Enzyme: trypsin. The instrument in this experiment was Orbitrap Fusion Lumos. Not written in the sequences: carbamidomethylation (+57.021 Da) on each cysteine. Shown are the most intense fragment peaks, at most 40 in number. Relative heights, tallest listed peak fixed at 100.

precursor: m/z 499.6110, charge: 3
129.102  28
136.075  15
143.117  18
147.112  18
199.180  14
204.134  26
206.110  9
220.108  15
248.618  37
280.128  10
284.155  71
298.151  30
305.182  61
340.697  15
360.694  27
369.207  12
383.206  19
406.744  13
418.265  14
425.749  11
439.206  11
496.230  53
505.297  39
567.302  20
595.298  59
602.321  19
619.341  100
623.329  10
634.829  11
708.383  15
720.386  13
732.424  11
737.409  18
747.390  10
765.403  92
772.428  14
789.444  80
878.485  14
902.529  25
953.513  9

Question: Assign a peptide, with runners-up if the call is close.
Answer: PGFHGVLGINSITGK (0.99)

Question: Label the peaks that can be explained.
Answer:
mz,ion
619.341,y6
765.403,b8
789.444,y8
305.182,y3
595.298,b6
496.230,b5
505.297,y5
248.618,b5²⁺
298.151,b6²⁺
129.102,y1-H2O
204.134,y2
902.529,y9
567.302,a6
383.206,b8²⁺
737.409,a8
147.112,y1
708.383,b7
220.108,b4²⁺
418.265,y4
878.485,b9
732.424,y7
439.206,b4
747.390,b8-H2O

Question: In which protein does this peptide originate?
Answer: Anoctamin-10 (ANO10, Q9NW15), residues 286 to 300.

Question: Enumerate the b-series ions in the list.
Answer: b4, b5, b6, b7, b8 and b9.

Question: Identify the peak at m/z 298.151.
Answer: That peak, m/z 298.151, is b6²⁺: the first 6 residues (PGFHGV), charge 2+.

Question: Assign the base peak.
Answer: m/z: 619.341 | Ion: y6 | Description: the last 6 residues (NSITGK), charge 1+